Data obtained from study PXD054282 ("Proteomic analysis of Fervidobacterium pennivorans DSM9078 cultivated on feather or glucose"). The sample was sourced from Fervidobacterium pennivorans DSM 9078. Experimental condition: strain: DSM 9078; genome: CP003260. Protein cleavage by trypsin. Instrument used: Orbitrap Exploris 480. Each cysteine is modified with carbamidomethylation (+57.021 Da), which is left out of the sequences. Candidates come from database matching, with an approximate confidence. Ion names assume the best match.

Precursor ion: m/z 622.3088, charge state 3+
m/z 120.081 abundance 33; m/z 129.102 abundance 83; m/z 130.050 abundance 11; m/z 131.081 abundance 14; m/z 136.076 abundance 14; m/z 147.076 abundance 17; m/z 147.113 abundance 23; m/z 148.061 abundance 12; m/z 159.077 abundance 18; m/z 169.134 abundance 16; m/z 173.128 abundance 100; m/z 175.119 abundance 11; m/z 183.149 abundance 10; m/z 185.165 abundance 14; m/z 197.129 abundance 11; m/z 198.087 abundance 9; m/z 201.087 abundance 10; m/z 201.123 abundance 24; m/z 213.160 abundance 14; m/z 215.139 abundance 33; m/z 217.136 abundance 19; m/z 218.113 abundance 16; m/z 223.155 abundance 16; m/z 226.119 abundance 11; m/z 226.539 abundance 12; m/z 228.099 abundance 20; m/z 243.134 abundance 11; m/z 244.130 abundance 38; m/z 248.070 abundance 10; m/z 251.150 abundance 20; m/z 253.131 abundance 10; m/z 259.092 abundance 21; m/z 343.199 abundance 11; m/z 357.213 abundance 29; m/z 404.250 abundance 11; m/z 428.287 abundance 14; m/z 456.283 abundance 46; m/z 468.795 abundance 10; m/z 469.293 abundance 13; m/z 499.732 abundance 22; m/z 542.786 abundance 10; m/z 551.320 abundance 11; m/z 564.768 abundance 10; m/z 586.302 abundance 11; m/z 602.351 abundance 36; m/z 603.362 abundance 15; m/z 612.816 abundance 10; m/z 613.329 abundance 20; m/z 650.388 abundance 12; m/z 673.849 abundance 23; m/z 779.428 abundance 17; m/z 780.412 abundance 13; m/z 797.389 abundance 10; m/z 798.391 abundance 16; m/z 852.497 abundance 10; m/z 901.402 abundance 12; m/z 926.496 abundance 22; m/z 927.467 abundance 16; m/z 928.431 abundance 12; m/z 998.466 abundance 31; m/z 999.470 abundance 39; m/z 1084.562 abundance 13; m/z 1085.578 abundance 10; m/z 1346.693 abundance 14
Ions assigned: 147.113 is y1, 404.250 is y3, 602.351 is y5, 1346.693 is y12, 673.849 is y12 2+, 201.123 is b2, 129.102 is y1-H2O, 1084.562 is y10-H2O, 542.786 is y10-H2O 2+, 173.128 is a2, 120.081 is Imm-F
Leading candidate: SISCAPFDTQGVPTKEK
Chance of being right: 75%
Also possible: none
Precursor neutral mass: 1863.905 Da